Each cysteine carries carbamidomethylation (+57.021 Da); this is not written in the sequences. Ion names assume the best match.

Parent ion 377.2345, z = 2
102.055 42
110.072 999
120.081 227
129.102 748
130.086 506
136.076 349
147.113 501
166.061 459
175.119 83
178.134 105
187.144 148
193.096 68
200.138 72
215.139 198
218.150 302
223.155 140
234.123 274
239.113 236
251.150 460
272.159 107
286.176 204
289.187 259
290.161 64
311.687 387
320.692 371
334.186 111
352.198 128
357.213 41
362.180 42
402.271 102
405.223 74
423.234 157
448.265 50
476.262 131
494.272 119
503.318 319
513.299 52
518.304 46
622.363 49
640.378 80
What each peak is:
  147.113 y1
  218.150 y2
  503.318 y5
  640.378 y6
  320.692 y6^2+
  251.150 b2
  423.234 b4
  129.102 y1-H2O
  130.086 y1-NH3
  200.138 y2-H2O
  622.363 y6-H2O
  311.687 y6-H2O^2+
  405.223 b4-H2O
  518.304 b5-H2O
  223.155 a2
  187.144 internal TI-CO
  215.139 internal TI
  286.176 internal ATI
  357.213 internal ATIA
  110.072 imm. H
Top hit: LHATIAK
Posterior probability: 80%
Other possibilities: LHTAIAK, 15%
Two adjacent residues could be the other way round.
Precursor neutral mass: 752.454 Da

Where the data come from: The biological material was derived from Neurospora crassa. The sample: strain: FGSC 2489; genotype: wild type; medium: Vogel's salts, pre-grown on 2% sucrose; treatment: glucomannodextrins; dose: 2 mM; time: 2 minute. The digesting enzyme was trypsin. Data acquired on Q Exactive.